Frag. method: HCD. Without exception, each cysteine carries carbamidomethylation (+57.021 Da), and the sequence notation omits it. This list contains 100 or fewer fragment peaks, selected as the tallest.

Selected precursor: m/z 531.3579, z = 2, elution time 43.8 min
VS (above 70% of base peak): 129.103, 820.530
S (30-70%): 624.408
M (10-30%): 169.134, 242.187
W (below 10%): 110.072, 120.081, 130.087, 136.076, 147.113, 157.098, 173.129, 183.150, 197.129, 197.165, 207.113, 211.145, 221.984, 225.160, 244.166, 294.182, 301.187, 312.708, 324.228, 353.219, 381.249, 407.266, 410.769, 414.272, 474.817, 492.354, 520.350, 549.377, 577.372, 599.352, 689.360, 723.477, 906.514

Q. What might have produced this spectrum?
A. LKPVPLIGPK
Confidence: confident

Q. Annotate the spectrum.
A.
147.113 y1
244.166 y2
301.187 y3
414.272 y4
624.408 y6
312.708 y6++
723.477 y7
820.530 y8
410.769 y8++
474.817 y9++
242.187 b2
129.103 y1-H2O
130.087 y1-NH3
225.160 b2-NH3
169.134 PV-CO internal
183.150 PL-CO internal
197.129 PV internal
211.145 PL internal
294.182 PVP internal
324.228 PLI internal
381.249 PLIG internal
407.266 PVPL internal
520.350 PVPLI internal
577.372 PVPLIG internal

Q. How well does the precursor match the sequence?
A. With a calculated m/z of 531.3577, the error comes to +0.4 ppm.

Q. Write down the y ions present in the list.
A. y1, y2, y3, y4, y6, y7, y8 and y9.